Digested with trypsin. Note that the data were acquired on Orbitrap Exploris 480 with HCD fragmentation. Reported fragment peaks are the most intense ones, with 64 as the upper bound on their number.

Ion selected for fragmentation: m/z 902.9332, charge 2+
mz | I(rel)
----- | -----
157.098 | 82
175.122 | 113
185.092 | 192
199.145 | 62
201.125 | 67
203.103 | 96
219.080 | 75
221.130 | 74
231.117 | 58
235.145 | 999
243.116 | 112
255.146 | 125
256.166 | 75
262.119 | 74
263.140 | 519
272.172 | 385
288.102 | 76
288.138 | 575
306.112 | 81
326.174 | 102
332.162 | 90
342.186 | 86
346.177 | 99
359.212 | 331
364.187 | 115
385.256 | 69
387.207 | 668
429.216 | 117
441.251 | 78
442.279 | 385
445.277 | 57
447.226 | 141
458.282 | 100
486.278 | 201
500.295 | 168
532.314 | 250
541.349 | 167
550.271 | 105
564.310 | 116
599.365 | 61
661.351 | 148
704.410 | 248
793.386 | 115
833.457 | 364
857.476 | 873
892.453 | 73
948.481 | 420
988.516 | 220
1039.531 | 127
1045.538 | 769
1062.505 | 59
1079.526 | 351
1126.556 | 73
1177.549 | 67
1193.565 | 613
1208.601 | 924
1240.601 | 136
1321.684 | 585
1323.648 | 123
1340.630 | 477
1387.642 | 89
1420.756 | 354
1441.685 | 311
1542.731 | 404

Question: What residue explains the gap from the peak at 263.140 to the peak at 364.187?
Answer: Measured gap 101.047 versus residue mass 101.048: a match to threonine (T).

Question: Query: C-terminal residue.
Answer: R, arginine.

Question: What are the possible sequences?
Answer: YVTTFNMDEYVGLPR
Match confidence: secure

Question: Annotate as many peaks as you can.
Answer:
157.098	int(VG)
185.092	int(TT-18)
201.125	int(VT)
203.103	int(TT)
235.145	a2
255.146	y2-17
262.119	int(FN)
263.140	b2
272.172	y2
346.177	b3-18
364.187	b3
385.256	y3
442.279	y4
447.226	b4-18
541.349	y5
704.410	y6
833.457	y7
948.481	y8
1062.505	y9-17
1079.526	y9
1193.565	y10
1340.630	y11
1441.685	y12
1542.731	y13
Probable second peptide in the scan: AM(+15.99)SIM(+15.99)NSFVNDIFER, charge 2, m/z 903.41; its peaks: b2 219.080, b3 306.112, y6 793.386, y7 892.453, y8 1039.531, y9 1126.556, y10 1240.601, y11 1387.642